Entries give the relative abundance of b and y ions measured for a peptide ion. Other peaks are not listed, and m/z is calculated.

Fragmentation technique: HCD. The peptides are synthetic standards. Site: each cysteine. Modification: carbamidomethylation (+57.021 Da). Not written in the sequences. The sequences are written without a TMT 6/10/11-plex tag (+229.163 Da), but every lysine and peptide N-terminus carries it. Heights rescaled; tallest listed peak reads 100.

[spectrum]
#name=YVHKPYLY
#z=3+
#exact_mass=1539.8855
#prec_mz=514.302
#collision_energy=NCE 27
Mass|height|Annotation
182.081|4|y1
295.165|5|y2
315.184|4|b3 2+
393.234|2|b1
492.302|6|b2
493.813|100|b4 2+
525.303|1|y6 2+
542.339|1|b5 2+
555.281|15|y4
623.871|17|b6 2+
629.361|3|b3
680.413|8|b7 2+
912.539|4|y5

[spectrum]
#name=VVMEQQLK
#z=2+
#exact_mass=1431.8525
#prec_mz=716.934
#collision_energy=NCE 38
Mass|height|Annotation
329.239|100|b1
376.276|58|y1
428.307|51|b2
489.360|25|y2
559.348|18|b3
617.418|11|y3
688.390|19|b4
745.477|11|y4
816.449|11|b5
874.520|8|y5
944.507|11|b6
1005.560|11|y6
1057.591|5|b7
1104.628|12|y7

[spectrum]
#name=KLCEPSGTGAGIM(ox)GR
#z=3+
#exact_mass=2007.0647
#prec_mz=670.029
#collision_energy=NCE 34
Mass|height|Annotation
175.119|11|y1
232.140|6|y2
294.218|11|b1 2+
350.760|11|b2 2+
430.775|28|b3 2+
495.296|100|b4 2+
510.251|11|y11 2+
543.823|17|b5 2+
587.339|17|b6 2+
615.849|11|b7 2+
666.373|11|b8 2+
677.340|6|y7
694.884|17|b9 2+
730.403|17|b10 2+
758.913|33|b11 2+
815.455|11|b12 2+
989.585|11|b4
1019.494|11|y11

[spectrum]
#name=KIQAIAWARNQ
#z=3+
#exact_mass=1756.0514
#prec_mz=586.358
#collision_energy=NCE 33
Mass|height|Annotation
147.076|15|y1
261.119|12|y2
294.218|41|b1 2+
337.672|1|y5 2+
350.760|35|b2 2+
414.789|94|b3 2+
417.220|5|y3
450.308|95|b4 2+
488.258|16|y4
506.850|76|b5 2+
542.368|100|b6 2+
635.408|29|b7 2+
670.926|23|b8 2+
674.337|24|y5
700.512|1|b2
745.374|42|y6
748.977|2|b9 2+
805.998|2|b10 2+
828.571|2|b3
858.458|16|y7
899.608|3|b4
929.495|19|y8
1012.692|2|b5
1057.554|13|y9
1083.729|2|b6
1170.638|7|y10

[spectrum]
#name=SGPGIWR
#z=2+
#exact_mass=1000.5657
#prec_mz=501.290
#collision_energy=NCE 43
Mass|height|Annotation
175.119|100|y1
314.682|2|y5 2+
317.202|24|b1
343.193|1|y6 2+
361.198|11|y2
374.224|30|b2
471.276|4|b3
474.282|1|y3
528.298|68|b4
531.304|2|y4
628.357|5|y5
641.382|18|b5
685.378|7|y6

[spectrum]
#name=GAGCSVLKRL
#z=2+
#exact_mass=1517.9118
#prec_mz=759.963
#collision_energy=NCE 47
Mass|height|Annotation
287.192|89|b1
288.203|21|y2
358.229|43|b2
415.250|21|b3
575.281|46|b4
645.461|21|y3
662.313|100|b5
694.416|11|b9 2+
758.545|11|y4
761.381|82|b6
874.465|47|b7
1231.723|28|b8

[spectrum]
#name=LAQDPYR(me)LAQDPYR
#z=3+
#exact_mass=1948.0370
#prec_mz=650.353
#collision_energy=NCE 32
Mass|height|Annotation
175.119|16|y1
343.254|7|b1
414.291|3|b2
435.235|97|y3
542.350|3|b3
544.309|3|b7 2+
550.262|1|y4
636.369|4|b9 2+
646.841|94|y10 2+
657.377|100|b4
678.321|2|y5
700.398|1|b10 2+
749.358|2|y6
757.912|51|b11 2+
806.438|1|b12 2+
862.442|3|y7
887.970|1|b13 2+

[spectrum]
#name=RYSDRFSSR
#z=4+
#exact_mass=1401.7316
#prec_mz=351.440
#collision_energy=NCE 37
Mass|height|Annotation
175.119|76|y1
193.639|20|b1 2+
262.151|40|y2
275.171|5|b2 2+
303.170|11|b5 3+
318.687|9|b3 2+
326.680|52|y5 2+
349.183|100|y3
376.200|94|b4 2+
384.193|15|y6 2+
386.271|5|b1
427.709|54|y7 2+
496.251|76|y4
509.241|39|y8 2+
751.394|17|b4

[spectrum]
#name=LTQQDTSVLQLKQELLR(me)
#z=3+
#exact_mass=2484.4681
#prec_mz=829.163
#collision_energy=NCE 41
Mass|height|Annotation
189.135|100|y1
343.254|62|b1
415.303|15|y3
444.302|23|b2
544.345|23|y4
572.361|29|b3
672.404|14|y5
700.419|20|b4
785.498|16|y11 2+
815.446|31|b5
836.022|15|y12 2+
916.494|12|b6
1003.526|30|b7
1029.662|14|y6
1072.118|13|y16 2+
1102.594|14|b8
1142.746|13|y7
1270.804|13|y8
1343.737|11|b10

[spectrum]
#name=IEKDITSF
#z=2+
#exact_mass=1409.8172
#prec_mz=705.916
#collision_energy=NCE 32
Mass|height|Annotation
166.086|2|y1
253.118|2|y2
343.254|8|b1
472.297|15|b2
472.794|100|b4 2+
529.337|29|b5 2+
579.860|39|b6 2+
623.376|27|b7 2+
939.535|5|y6
944.582|3|b4
1057.666|2|b5
1068.578|9|y7
1158.714|1|b6

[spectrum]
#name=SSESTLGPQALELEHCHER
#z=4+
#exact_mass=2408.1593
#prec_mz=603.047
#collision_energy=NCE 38
Mass|height|Annotation
175.119|27|y1
304.162|11|y2
317.202|11|b1
369.659|18|y5 2+
404.234|22|b2
408.193|2|y9 3+
434.180|4|y6 2+
441.220|22|y3
490.722|13|y7 2+
506.909|14|y12 3+
533.277|54|b3
555.243|14|y8 2+
601.251|33|y4
611.785|19|y9 2+
620.309|49|b4
647.304|35|y10 2+
711.333|9|y11 2+
721.357|100|b5
738.310|42|y5
759.860|14|y12 2+
788.370|15|y13 2+
834.441|12|b6
844.912|2|y14 2+
867.353|23|y6
891.462|15|b7
980.437|21|y7
1109.479|18|y8
1222.563|12|y9
1293.600|11|y10
1421.659|2|y11

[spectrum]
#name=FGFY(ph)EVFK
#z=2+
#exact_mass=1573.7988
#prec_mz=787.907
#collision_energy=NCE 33
Mass|height|Annotation
376.276|100|y1
377.239|70|b1
434.260|33|b2
523.344|51|y2
581.328|20|b3
622.413|24|y3
751.455|15|y4
824.358|8|b4
953.401|23|b5
994.485|9|y5
1052.469|21|b6
1141.553|15|y6
1198.575|40|y7

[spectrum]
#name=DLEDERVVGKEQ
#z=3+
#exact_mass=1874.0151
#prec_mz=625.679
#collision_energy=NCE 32
Mass|height|Annotation
345.197|3|b1
494.251|4|b6 2+
522.822|5|y7 2+
587.343|100|y8 2+
644.857|3|y9 2+
690.398|4|y4
702.351|47|b4
765.920|4|y11 2+
789.467|3|y5
831.393|2|b5
888.535|2|y6